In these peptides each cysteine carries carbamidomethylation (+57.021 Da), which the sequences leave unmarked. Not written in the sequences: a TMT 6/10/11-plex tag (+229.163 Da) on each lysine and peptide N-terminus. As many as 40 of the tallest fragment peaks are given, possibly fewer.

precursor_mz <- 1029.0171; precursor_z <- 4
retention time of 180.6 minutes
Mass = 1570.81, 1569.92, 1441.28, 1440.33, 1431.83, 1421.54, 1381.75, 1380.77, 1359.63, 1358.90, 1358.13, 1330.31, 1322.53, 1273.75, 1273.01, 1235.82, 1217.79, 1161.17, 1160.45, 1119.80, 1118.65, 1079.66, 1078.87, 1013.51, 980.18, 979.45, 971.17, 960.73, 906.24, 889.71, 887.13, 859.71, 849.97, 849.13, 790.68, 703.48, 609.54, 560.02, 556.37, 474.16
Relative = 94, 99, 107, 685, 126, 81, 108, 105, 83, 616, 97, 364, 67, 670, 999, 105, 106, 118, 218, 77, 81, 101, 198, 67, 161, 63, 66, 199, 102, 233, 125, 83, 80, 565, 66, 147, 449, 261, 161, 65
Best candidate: NLVFSSSATVYGNPQYLPLDEAHPTGGCTNPYGK
Estimated confidence: 90%
Monoisotopic mass: 4112.0355 Da
Precursor mass error: +0.9 ppm
Share of listed intensity explained: 41%
Bond coverage: 8 of 33
Precursor neutral mass: 4112.039 Da
Stretches of unproven order: N1-V3, S5-V10, Y11-G12, P14-Q15, L17-H23, P24-K34
Ion assignments: 1273.01 = y21^2, 849.13 = y21^3, 1160.45 = y19^2, 1078.87 = y18^2, 556.37 = b3, 703.48 = b4, 887.13 = y22^3, 1381.75 = b11-17, 1217.79 = b10-18, 1235.82 = b10, 1380.77 = y11, 1569.92 = b13, 1358.13 = y23^2 or b23-18^2, 1570.81 = b13+i, 859.71 = y14^2 or b6-18, 1118.65 = b9-18, 979.45 = b16^2

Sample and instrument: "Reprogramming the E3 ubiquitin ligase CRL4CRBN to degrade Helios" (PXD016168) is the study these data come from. Sample origin: Homo sapiens. The sample: run type: fraction series; strain: Jurkat; material: cells; health: T-cell acute lymphoblastic leukemia cell line; time: 4 hours; tmt channels: vehicle (DMSO) x3, ALV1 1 µM, ALV2 1 µM; fraction: 14. Proteins were cut into peptides with trypsin. The peptide ions were fragmented by CID; the mass spectrometer was Orbitrap Fusion Lumos. Fragment m/z values are accurate only to about 0.5.